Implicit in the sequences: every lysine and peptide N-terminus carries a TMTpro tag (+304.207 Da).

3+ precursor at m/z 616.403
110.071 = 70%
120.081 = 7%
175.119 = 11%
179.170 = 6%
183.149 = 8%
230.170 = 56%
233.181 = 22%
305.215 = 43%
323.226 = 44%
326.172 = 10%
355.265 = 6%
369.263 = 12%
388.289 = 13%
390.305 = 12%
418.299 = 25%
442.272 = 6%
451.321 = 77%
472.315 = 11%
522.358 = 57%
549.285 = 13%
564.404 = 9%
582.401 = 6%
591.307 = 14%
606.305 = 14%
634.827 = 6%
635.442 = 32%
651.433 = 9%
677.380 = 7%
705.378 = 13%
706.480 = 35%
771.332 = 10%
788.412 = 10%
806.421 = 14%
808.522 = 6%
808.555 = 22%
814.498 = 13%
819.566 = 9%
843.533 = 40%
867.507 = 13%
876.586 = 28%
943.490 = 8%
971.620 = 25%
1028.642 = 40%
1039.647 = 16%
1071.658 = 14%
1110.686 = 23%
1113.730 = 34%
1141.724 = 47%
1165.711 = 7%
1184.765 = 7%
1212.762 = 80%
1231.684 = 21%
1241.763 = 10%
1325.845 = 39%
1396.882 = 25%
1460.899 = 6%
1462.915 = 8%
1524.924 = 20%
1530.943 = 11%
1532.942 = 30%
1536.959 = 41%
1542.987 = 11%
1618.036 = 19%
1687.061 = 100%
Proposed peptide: KAYGLALAK
Confidence: firm, 99%
Molecular formula: C68[13C]21H150N14[15N]6O20; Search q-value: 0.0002; From protein: Transketolase (Tkt, P40142); Measured neutral mass: 1846.187 Da; Order not fixed by the main ion series: none
Peak assignments: 305.215 [cleaved tag], 369.263 [b1^2], 451.321 [y1], 522.358 [y2], 635.442 [y3], 706.480 [y4], 808.555 [b2], 819.566 [y5], 876.586 [y6], 971.620 [b3], 1028.642 [b4], 1039.647 [y7], 1110.686 [y8], 1113.730 [a5], 1141.724 [b5], 1184.765 [a6], 1212.762 [b6], 1325.845 [b7], 1396.882 [b8]

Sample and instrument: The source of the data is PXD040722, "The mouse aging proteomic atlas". In terms of species, the sample is from Mus musculus. The sample: strain: C57BL/6J; genotype: wild type; mixed in run: ages 6, 15, 24 and 30 months. Enzyme: trypsin. The measurements were made on Orbitrap Fusion Lumos.